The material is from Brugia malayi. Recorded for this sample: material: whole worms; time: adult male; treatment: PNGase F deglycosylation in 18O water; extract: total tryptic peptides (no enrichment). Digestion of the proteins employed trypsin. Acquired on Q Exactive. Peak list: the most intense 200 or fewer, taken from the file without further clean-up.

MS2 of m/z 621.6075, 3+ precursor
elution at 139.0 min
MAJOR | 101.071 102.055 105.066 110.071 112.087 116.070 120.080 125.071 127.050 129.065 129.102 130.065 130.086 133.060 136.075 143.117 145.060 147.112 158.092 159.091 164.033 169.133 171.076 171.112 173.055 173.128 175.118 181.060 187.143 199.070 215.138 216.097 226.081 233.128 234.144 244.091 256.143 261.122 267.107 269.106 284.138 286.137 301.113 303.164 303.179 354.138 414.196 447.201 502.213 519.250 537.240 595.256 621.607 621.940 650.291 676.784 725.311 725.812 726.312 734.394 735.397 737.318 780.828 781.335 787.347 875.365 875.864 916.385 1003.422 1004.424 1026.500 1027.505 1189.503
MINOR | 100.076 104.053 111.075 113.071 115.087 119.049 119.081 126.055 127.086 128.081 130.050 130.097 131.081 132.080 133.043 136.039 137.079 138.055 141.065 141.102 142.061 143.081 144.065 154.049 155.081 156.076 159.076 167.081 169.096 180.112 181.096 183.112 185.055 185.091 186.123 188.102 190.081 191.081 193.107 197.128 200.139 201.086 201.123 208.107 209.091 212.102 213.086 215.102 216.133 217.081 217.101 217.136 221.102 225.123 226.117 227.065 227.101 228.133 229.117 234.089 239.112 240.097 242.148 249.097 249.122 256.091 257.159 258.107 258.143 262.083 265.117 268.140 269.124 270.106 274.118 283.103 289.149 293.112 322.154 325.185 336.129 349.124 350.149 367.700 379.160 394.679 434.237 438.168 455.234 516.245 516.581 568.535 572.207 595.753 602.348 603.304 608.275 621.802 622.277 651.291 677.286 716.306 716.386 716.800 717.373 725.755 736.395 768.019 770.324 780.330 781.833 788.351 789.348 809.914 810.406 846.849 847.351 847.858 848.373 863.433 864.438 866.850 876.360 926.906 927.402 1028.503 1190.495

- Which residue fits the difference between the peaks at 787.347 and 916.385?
  Subtraction gives 129.038, which matches the residue mass of glutamate (E) (129.043).

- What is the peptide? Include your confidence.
  LGDQPYWSEHMSEQR
Certainty: very high, 99%
Competing matches: none close

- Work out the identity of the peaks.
  101.071 = imm Q; 102.055 = imm E; 104.053 = imm M; 110.071 = imm H; 111.075 = imm H M+1; 112.087 = imm R-NH3; 136.075 = imm Y; 137.079 = imm Y M+1; 143.117 = a2+; 158.092 = y1-NH3+; 159.091 = imm W; 171.112 = b2+; 175.118 = y1+; 258.143 = a3+; 286.137 = b3+; 301.113 = internal GDQ; 303.179 = y2+; 336.129 = internal SEH-H2O; 354.138 = internal SEH; 414.196 = b4+; 447.201 = internal PYW; 502.213 = y8++; 519.250 = y4+; 595.256 = y9++; 595.753 = y9++ M+1; 621.607 = p+++; 621.940 = p+++ M+1; 622.277 = p+++ M+2; 650.291 = y5+; 651.291 = y5+ M+1; 676.784 = y10++; 677.286 = y10++ M+1; 716.306 = b12++; 716.800 = y11-NH3++; 725.311 = y11++; 725.812 = y11++ M+1; 726.312 = y11++ M+2; 770.324 = y6-NH3+; 780.330 = y12-H2O++; 780.828 = b13++; 781.335 = b13++ M+1; 781.833 = b13++ M+2; 787.347 = y6+; 788.351 = y6+ M+1; 789.348 = y6+ M+2; 846.849 = y13++; 847.351 = y13++ M+1; 847.858 = y13++ M+2; 866.850 = y14-NH3++; 875.365 = y14++; 875.864 = y14++ M+1; 876.360 = y14++ M+2; 916.385 = y7+; 1003.422 = y8+; 1004.424 = y8+ M+1; 1189.503 = y9+

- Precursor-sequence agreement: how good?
  The error is -2.5 ppm relative to the theoretical m/z of 621.6091.

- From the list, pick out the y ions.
  y1, y2, y4, y5, y6, y7, y8, y9, y10, y11, y13 and y14.

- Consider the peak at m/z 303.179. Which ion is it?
  The ion y2+ accounts for m/z 303.179: the last 2 residues (QR), charge 1+.